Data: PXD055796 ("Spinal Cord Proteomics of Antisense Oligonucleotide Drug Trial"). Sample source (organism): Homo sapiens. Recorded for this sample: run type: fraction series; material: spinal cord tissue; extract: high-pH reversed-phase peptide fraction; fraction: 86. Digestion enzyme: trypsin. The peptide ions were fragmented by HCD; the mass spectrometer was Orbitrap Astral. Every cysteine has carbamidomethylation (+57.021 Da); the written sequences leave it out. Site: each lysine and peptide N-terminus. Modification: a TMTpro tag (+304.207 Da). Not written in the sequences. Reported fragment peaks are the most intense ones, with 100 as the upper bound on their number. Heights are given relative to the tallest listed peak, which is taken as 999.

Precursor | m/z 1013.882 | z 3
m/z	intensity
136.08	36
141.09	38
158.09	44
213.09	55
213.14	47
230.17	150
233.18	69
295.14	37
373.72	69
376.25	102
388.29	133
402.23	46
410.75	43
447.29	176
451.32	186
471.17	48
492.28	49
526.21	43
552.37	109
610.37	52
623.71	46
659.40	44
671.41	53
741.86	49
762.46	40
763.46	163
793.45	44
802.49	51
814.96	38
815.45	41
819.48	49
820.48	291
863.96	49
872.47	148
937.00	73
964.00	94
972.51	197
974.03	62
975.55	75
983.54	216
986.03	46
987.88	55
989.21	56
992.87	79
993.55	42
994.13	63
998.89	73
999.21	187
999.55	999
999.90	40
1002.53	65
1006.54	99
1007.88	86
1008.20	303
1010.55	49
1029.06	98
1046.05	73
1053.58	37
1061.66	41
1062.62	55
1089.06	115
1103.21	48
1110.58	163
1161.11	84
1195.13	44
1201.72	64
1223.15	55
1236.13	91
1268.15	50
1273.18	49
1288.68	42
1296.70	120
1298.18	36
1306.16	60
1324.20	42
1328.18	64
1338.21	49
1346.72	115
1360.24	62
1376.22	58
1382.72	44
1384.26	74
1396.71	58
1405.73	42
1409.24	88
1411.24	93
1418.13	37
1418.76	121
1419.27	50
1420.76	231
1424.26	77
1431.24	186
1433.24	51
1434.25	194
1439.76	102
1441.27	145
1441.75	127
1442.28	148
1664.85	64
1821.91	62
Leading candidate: AAPR[Deamidated]TFLRPSPEDEAIYGPNTK
Estimated probability: 70%
Neutral mass: 3038.624 Da
Peak identities: 136.08 = imm(Y); 373.72 = y4-NH3^2; 376.25 = b1; 402.23 = y5-NH3^2; 410.75 = y5^2; 447.29 = b2; 451.32 = y1; 471.17 = PEDE internal; 492.28 = y6^2; 526.21 = PSPED internal; 552.37 = y2; 763.46 = y4; 802.49 = b5; 814.96 = b12^2; 820.48 = y5; 863.96 = b13-NH3^2; 872.47 = b13^2; 937.00 = b14^2; 964.00 = b15-NH3^2; 972.51 = b15^2; 983.54 = y6; 1007.88 = parent-H2O^3; 1008.20 = parent-NH3^3; 1029.06 = b16^2; 1046.05 = y16^2; 1062.62 = b7; 1110.58 = b17^2; 1161.11 = y18-H2O^2; 1201.72 = b8-NH3; 1236.13 = b20-NH3^2; 1288.68 = y20-NH3^2; 1296.70 = y9; 1324.20 = y21-NH3^2; 1821.91 = y14